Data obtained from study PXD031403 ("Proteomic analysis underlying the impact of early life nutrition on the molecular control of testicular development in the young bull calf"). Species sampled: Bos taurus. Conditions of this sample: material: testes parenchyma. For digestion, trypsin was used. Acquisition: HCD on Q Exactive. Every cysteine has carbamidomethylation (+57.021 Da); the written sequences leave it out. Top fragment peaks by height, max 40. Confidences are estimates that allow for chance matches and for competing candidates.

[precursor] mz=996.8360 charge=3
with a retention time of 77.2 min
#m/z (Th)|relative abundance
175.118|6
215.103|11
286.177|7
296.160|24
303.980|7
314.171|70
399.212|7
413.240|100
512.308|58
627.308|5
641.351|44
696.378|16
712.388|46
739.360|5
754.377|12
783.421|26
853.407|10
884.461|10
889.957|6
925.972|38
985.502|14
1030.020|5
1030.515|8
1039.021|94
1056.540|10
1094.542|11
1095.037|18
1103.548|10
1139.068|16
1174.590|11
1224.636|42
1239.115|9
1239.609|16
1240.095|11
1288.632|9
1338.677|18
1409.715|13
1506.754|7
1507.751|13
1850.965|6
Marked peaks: 175.118 (y1 +R); 399.212 (y3 +SH); 696.378 (y6 +PSL); 884.461 (y8 +TS); 985.502 (y9 +T); 1056.540 (y10 +A); 1224.636 (y12 +PA); 1338.677 (y13 +N); 1409.715 (y14 +A); 925.972 (y19(2+)); 1039.021 (y21(2+) +PE); 1103.548 (y22(2+) +E); 1139.068 (y23(2+) +A); 1174.590 (y24(2+) +A); 1288.632 (y26(2+) +VE); 215.103 (b2 +(ac)-AT); 314.171 (b3 +V); 413.240 (b4 +V); 512.308 (b5 +V); 641.351 (b6 +E); 712.388 (b7 +A); 783.421 (b8 +A); 1030.020 (y21-18(2+)); 1030.515 (y21-17(2+)); 1094.542 (y22-18(2+)); 1095.037 (y22-17(2+)); 296.160 (b3-18); 286.177 (a3)
Best candidate: (ac)-ATVVVEAAEPEPSGSIANPAATTSPSLSHR, probability 0.99
Error: +0.9 ppm | Matched intensity: 87% | Cleavages seen: 18 of 29 | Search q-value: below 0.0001 | Species: Bos taurus | Neutral mass: 2987.486 Da